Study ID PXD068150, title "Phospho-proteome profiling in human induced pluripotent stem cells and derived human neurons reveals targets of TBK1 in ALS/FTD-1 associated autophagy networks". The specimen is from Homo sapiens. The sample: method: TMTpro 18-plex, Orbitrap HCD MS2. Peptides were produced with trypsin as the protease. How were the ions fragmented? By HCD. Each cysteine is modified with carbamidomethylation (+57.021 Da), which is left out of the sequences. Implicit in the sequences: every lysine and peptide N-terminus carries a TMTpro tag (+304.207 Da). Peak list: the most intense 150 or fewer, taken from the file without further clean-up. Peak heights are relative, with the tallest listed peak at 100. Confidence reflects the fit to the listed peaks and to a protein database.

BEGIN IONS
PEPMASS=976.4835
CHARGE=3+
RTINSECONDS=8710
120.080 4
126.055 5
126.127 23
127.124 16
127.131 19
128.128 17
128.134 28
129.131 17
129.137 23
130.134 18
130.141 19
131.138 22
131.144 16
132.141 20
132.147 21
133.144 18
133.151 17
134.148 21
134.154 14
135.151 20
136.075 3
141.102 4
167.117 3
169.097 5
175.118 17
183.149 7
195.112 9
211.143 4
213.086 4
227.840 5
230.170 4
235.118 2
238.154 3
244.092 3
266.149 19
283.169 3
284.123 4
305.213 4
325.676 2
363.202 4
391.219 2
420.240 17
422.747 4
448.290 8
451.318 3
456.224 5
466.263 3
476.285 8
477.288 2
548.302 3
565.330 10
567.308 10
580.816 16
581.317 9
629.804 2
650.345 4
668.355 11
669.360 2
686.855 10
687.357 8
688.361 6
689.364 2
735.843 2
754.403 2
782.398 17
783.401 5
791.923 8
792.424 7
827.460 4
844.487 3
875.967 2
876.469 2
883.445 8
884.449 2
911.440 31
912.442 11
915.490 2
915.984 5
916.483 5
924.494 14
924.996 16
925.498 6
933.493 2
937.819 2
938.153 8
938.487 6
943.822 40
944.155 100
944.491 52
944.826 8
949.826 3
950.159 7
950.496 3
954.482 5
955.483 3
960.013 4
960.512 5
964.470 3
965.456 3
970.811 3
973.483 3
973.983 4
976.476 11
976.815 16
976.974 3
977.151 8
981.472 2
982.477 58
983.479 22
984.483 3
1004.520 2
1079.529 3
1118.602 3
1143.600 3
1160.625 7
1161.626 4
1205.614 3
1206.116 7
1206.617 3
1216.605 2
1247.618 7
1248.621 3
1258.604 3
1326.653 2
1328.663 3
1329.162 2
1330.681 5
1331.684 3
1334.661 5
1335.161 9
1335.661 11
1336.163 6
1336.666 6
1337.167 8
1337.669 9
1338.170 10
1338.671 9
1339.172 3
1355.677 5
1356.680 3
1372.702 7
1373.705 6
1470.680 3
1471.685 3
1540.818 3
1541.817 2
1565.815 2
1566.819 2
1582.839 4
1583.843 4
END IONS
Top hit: DFTNEAPPAPLPDASASPLS(ph)PHRR
P(correct): 95%
Not ruled out: DFTNEAPPAPLPDASAS(ph)PLSPHRR (confidence 5%)
Mods: phosphorylation on S20; Elemental formula: C119[13C]7H197N34[15N]2O42P; Calculated monoisotopic mass: 2926.4299 Da; Precursor error: -0.4 ppm; Share of listed intensity explained: 84%; Bonds covered: 12 of 23; Protein: Myosin phosphatase Rho-interacting protein (MPRIP, Q6WCQ1)
Labelled peaks under the best match: imm. F (120.080) | reporter (126.127) | reporter (127.124) | reporter (127.131) | reporter (128.128) | reporter (128.134) | reporter (129.131) | reporter (129.137) | reporter (130.134) | reporter (130.141) | reporter (131.138) | reporter (131.144) | reporter (132.141) | reporter (132.147) | reporter (133.144) | reporter (133.151) | reporter (134.148) | reporter (134.154) | reporter (135.151) | internal AP-CO (141.102) | internal PP-CO (167.117) | internal AP (169.097) | y1 (175.118) | internal PL-CO (183.149) | internal PP (195.112) | internal PL (211.143) | internal PD (213.086) | internal PH (235.118) | internal NE (244.092) | internal APP (266.149) | y4 2+ (283.169) | internal PDA (284.123) | tag ion (305.213) | internal PPAP (363.202) | internal PHR (391.219) | b1 (420.240) | y7-H3PO4 2+ (422.747) | y8-H3PO4 2+ (466.263) | internal PPAPL (476.285) | internal PPAPL 13C (477.288) | y4-NH3 (548.302) | y4 (565.330) | b2 (567.308) | y11-H3PO4 2+ (580.816) | y11-H3PO4 2+ 13C (581.317) | y11 2+ (629.804) | b3-H2O (650.345) | b3 (668.355) | b3 13C (669.360) | y13-H3PO4 2+ (686.855) | y13-H3PO4 2+ 13C (687.357) | y13 2+ (735.843) | a4 (754.403) | b4 (782.398) | b4 13C (783.401) | y15-H3PO4 2+ (791.923) | y15-H3PO4 2+ 13C (792.424) | y7-H3PO4 (844.487) | y17-H3PO4 2+ (875.967) | y17-H3PO4 2+ 13C (876.469) | a5 (883.445) | a5 13C (884.449) | b5 (911.440) | b5 13C (912.442) | y18-H3PO4 2+ (924.494) | y18-H3PO4 2+ 13C (924.996) | y18-H3PO4 2+ 13C2 (925.498) | precursor-H3PO4 3+ (943.822) | precursor-H3PO4 3+ 13C (944.155) | precursor-H3PO4 3+ 13C2 (944.491) | precursor-H3PO4 3+ 13C3 (944.826) | a6 (954.482) | a6 13C (955.483) | y19-H3PO4 2+ (960.013) | y19-H3PO4 2+ 13C (960.512) | b6-H2O (964.470) | b6-NH3 (965.456) | precursor-NH3 3+ (970.811) | y18 2+ (973.483) | y18 2+ 13C (973.983) | precursor 3+ (976.476) | precursor 3+ 13C (976.815) | precursor 3+ 13C2 (977.151) | b6 (982.477) | b6 13C (983.479) | b6 13C2 (984.483) | b7 (1079.529) | y11-H3PO4 (1160.625) | y11-H3PO4 13C (1161.626) | y23-H3PO4 2+ (1205.614) | y23-H3PO4 2+ 13C (1206.116) | y23-H3PO4 2+ 13C2 (1206.617) | b9 (1247.618) | b9 13C (1248.621) | y11 (1258.604) | y13-H3PO4 (1372.702) | y13-H3PO4 13C (1373.705) | y13 (1470.680) | y13 13C (1471.685) | y15-H3PO4 (1582.839) | y15-H3PO4 13C (1583.843)